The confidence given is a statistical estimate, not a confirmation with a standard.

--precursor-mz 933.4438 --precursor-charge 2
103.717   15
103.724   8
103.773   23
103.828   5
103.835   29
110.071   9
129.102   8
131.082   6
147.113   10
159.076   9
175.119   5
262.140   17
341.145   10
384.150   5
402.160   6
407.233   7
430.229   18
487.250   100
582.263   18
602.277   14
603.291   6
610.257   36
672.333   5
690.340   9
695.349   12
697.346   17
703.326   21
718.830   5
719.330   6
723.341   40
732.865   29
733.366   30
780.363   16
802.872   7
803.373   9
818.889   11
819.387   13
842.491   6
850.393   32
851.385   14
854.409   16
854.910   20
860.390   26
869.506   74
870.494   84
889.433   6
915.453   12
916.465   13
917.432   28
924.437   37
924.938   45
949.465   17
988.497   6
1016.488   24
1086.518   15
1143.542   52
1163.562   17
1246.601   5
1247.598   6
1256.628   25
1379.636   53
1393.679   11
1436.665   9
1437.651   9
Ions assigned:
147.113	y1+ +K
262.140	y2+ +D
430.229	y4+ +PA
487.250	y5+ +G
602.277	y6+ +D
703.326	y7+ +T
850.393	y8+ +F
949.465	y9+ +V
1086.518	y10+ +H
1143.542	y11+ +G
1256.628	y12+ +L
1393.679	y13+ +H
697.346	y13++
732.865	y14++ +A
818.889	y16++ +GD
854.409	y17++ +A
159.076	b2+ +SA
402.160	b5+ +AGD
610.257	b7+ +AH
723.341	b8+ +L
780.363	b9+ +G
1016.488	b11+ +HV
1163.562	b12+ +F
1379.636	b14+ +TD
1436.665	b15+ +G
718.830	b15++
802.872	b17++ +PA
860.390	b18++ +D
129.102	y1-H2O+
384.150	b5-H2O+
1246.601	b13-H2O+
851.385	b18-H2O++
131.082	a2+
582.263	a7+
695.349	a8+
988.497	a11+
924.437	precursor-H2O++
341.145	internal-DGPA
110.071	Imm-H
719.330	b15++ iso1
733.366	y14++ iso1
803.373	b17++ iso1
819.387	y16++ iso1
854.910	y17++ iso1
924.938	precursor-H2O++ iso1
1247.598	b13-H2O+ iso1
First choice: SAAGDAHLGHVFTDGPADK
Reliability: 99%
Next best: none
Modifications: none; Molecular formula: C80H120N24O28; Calculated monoisotopic mass: 1864.8704 Da; Matched intensity: 72%; Protein: Multifunctional fusion protein (msrB, A0A4Q5HC66); Location: 301-319; Organism: Bacteroides intestinalis

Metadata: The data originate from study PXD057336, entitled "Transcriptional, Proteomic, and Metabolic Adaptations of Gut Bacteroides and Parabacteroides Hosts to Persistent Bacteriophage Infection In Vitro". enzyme=trypsin. Recorded with HCD fragmentation (instrument: Orbitrap Exploris 480).